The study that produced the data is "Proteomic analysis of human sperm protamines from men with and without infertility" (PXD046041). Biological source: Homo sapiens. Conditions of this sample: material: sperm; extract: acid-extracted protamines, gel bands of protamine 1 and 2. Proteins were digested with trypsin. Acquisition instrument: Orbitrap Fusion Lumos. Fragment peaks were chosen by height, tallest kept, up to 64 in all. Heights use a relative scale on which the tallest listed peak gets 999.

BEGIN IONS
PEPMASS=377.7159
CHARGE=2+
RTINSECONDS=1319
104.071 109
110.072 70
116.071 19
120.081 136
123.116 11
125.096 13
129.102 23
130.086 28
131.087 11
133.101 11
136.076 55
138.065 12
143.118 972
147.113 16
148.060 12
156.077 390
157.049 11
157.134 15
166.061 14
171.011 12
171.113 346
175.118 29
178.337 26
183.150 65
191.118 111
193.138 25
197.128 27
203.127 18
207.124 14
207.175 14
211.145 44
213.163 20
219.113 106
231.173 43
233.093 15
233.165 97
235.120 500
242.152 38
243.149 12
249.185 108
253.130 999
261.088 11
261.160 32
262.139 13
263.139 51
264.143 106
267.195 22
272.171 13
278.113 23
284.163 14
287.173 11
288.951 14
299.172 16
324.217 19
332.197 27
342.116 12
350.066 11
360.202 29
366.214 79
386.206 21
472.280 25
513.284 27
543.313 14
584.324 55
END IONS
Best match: GLAFLPH
Estimated confidence: 90%
Modifications: none; Formula: C37H55N9O8; Calculated mass: 753.4174 Da; Cleavages seen: 5 of 6; Source protein: IQ domain-containing protein N (IQCN, Q9H0B3); Protein positions: 234-240; Order not shown by the fragments: G1-L2
Fragment assignments: y1 156.077, y2 253.130, y3 366.214, y4 513.284, y5 584.324, b2 171.113, b3 242.152, y1-18 138.065, y2-18 235.120, a2 143.118, int LP-28 183.150, int AF-28 191.118, int LP 211.145, int AF 219.113, int FL-28 233.165, int FL 261.160, int LAF 332.197, imm H 110.072, imm F 120.081